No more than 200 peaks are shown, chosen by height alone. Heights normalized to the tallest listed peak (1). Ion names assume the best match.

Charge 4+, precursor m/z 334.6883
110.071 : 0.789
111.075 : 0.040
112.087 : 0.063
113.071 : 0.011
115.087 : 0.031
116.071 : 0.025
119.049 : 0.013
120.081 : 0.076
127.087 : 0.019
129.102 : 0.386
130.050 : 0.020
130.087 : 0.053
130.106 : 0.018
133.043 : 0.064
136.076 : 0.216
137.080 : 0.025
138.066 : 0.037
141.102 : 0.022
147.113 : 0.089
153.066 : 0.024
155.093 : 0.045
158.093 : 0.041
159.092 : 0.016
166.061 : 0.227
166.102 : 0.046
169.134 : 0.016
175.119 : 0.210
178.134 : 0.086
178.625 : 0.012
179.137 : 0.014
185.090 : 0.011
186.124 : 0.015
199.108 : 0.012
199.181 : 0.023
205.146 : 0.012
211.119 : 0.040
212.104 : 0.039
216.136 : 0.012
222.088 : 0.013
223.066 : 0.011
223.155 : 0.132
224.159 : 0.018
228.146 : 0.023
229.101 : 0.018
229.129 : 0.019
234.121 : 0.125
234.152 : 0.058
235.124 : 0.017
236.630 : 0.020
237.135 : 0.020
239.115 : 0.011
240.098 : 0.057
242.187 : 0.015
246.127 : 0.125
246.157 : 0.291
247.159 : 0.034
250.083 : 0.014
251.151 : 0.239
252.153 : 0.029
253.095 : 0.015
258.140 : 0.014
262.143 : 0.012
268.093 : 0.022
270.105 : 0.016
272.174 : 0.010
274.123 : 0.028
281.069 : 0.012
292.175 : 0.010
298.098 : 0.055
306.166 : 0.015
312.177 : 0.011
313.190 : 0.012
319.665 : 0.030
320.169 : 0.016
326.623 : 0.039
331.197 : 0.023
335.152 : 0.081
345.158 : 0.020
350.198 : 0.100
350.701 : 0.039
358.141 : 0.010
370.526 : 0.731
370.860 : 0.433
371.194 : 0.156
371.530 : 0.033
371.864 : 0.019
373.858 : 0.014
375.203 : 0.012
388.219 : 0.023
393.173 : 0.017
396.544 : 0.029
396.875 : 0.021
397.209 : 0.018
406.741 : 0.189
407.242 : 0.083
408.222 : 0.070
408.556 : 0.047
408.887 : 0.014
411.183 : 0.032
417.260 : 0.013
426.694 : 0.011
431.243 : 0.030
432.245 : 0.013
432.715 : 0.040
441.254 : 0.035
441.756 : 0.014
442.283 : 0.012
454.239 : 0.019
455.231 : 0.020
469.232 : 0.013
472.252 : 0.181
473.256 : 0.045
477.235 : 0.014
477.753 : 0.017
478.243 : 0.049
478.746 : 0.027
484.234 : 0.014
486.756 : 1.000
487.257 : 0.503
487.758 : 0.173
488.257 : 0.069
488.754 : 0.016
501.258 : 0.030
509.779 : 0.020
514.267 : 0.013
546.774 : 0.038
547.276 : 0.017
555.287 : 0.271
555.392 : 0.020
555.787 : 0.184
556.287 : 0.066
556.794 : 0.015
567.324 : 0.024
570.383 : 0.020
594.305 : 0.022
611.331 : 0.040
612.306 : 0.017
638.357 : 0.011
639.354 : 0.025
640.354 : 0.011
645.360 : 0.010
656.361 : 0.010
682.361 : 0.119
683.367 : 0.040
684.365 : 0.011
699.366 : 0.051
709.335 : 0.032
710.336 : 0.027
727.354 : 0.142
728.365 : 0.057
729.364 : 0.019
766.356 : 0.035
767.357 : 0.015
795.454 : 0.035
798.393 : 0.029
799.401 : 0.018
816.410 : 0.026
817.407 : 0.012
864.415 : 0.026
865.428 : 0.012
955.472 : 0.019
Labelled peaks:
y1 175.119
y2 246.157
y3 375.203
y4 472.252
y4²⁺ 236.630
y6²⁺ 350.198
y7²⁺ 406.741
y8²⁺ 486.756
y9²⁺ 555.287
y9³⁺ 370.526
y10³⁺ 408.222
y1-NH3 158.093
y2-H2O 228.146
y2-NH3 229.129
y4-H2O 454.239
y5-NH3 611.331
y5-NH3²⁺ 306.166
y6-NH3 682.361
y7-NH3 795.454
y8-NH3 955.472
y8-H2O²⁺ 477.753
y8-NH3²⁺ 478.243
y9-NH3²⁺ 546.774
a2 199.181
int(LH-CO) 223.155
int(C(cam)L-CO) 246.127
int(LH) 251.151
int(C(cam)L) 274.123
int(HC(cam)) 298.098
int(C(cam)LA) 345.158
int(LHC(cam)) 411.183
int(C(cam)LAR) 501.258
imm. H 110.071
imm. R-NH3 112.087
imm. C(cam) 133.043
imm. H isotope 111.075
int(LH-CO) isotope 224.159
y2 isotope 247.159
int(LH) isotope 252.153
y6²⁺ isotope 350.701
y9³⁺ isotope 370.860
y9³⁺ 2nd isotope 371.194
y9³⁺ 3rd isotope 371.530
y7²⁺ isotope 407.242
y10³⁺ isotope 408.556
y10³⁺ 2nd isotope 408.887
y4 isotope 473.256
y8-NH3²⁺ isotope 478.746
y8²⁺ isotope 487.257
y8²⁺ 2nd isotope 487.758
y8²⁺ 3rd isotope 488.257
y9-NH3²⁺ isotope 547.276
y9²⁺ isotope 555.787
y9²⁺ 2nd isotope 556.287
y9²⁺ 3rd isotope 556.794
y6-NH3 isotope 683.367
y6-NH3 2nd isotope 684.365
ID: ILHC(cam)LARPEAR - 99%
PTMs: carbamidomethylation on C4
Elemental formula: C57H98N20O15S
Calculated monoisotopic mass: 1334.7241 Da
Precursor error: -0.0 ppm
Bonds covered: 9 of 10
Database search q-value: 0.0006
Taxon: Homo sapiens

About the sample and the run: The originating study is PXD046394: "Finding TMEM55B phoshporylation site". Taxonomy: Homo sapiens. Digested with trypsin. Fragment spectra were generated by HCD and measured on Orbitrap Fusion Lumos.